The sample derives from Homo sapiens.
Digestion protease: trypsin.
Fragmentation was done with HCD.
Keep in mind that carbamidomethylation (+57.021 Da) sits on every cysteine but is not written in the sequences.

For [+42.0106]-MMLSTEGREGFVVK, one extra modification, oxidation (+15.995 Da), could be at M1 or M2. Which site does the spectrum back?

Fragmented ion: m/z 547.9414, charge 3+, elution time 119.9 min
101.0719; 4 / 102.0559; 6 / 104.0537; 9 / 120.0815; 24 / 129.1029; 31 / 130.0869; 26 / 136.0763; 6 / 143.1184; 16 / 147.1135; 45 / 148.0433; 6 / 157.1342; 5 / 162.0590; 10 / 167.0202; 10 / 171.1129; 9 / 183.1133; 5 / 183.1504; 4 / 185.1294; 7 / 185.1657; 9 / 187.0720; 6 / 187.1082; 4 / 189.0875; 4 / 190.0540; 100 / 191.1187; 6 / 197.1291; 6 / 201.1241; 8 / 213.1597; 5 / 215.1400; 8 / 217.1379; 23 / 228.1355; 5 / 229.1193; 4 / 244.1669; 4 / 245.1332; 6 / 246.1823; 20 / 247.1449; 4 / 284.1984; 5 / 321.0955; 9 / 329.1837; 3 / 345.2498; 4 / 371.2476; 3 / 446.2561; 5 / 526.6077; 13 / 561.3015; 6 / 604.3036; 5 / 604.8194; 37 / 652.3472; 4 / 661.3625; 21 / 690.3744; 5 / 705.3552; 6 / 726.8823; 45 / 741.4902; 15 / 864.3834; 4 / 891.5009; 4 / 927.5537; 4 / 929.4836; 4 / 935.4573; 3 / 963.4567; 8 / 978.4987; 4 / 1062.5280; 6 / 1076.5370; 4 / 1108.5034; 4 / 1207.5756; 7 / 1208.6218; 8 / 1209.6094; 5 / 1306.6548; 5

With the modification on M1 there is a fit to b1 at 190.0540 and y13++ at 726.8823; with it on M2 there is not. The modification is located at M1, i.e. [+42.0106]-M[+15.9949]MLSTEGREGFVVK.

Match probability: 0.99
Assigned peaks:
* 102.06 = imm E
* 104.05 = imm M
* 120.08 = imm F
* 129.10 = y1-H2O
* 130.09 = y1-NH3
* 147.11 = y1
* 162.06 = a1
* 183.11 = internal-LS-H2O
* 187.07 = internal-EG
* 189.09 = internal-ST
* 190.05 = b1
* 201.12 = internal-LS
* 217.14 = internal-ML-CO
* 245.13 = internal-ML
* 246.18 = y2
* 247.14 = internal-FV
* 321.10 = b2
* 345.25 = y3
* 446.26 = y8++
* 526.61 = p-CH4SO+++
* 561.30 = y10++
* 604.82 = y11++
* 661.36 = y12++
* 726.88 = y13++
* 891.50 = y8
* 1208.62 = y11